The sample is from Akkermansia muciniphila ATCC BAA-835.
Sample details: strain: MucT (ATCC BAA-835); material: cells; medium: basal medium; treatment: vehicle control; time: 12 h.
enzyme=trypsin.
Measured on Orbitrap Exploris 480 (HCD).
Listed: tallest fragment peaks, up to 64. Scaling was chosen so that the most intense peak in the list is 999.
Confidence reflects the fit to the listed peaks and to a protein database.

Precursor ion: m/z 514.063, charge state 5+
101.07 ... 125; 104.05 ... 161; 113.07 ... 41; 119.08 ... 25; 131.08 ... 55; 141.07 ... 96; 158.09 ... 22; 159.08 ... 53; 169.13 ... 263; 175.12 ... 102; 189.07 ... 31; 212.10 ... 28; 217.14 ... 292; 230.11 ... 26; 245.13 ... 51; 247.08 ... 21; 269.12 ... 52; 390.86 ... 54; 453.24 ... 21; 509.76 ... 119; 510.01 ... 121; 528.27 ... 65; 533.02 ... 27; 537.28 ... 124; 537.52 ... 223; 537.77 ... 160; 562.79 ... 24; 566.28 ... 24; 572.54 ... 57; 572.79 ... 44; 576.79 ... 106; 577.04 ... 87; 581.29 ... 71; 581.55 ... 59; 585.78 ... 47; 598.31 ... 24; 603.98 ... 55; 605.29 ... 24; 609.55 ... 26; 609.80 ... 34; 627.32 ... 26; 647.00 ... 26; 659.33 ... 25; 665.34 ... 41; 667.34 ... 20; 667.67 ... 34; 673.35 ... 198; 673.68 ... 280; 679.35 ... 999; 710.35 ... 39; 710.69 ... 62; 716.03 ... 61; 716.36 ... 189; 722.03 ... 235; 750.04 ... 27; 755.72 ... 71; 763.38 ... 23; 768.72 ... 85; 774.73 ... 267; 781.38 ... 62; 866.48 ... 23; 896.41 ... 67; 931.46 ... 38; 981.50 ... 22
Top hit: IMGTQPEGIRLAEDREYFRER
Chance of being right: 90%
Runners-up: none
Mods: none | Elemental formula: C110H176N34O35S | Monoisotopic mass: 2565.2758 Da | Explained intensity: 48% | Bond coverage: 9 of 20 | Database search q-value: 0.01
Peak labels: 101.07 imm(Q); 104.05 imm(M); 131.08 int(GT-CO); 141.07 int(GT-H2O); 158.09 y1-NH3; 159.08 int(GT); 175.12 y1; 189.07 int(MG); 212.10 int(TQ-H2O); 217.14 a2; 230.11 int(TQ); 245.13 b2; 390.86 y8+++; 528.27 y7++; 585.78 y8++; 603.98 y14+++; 647.00 y15+++; 679.35 y16+++; 722.03 y17+++; 755.72 y18+++; 774.73 y19+++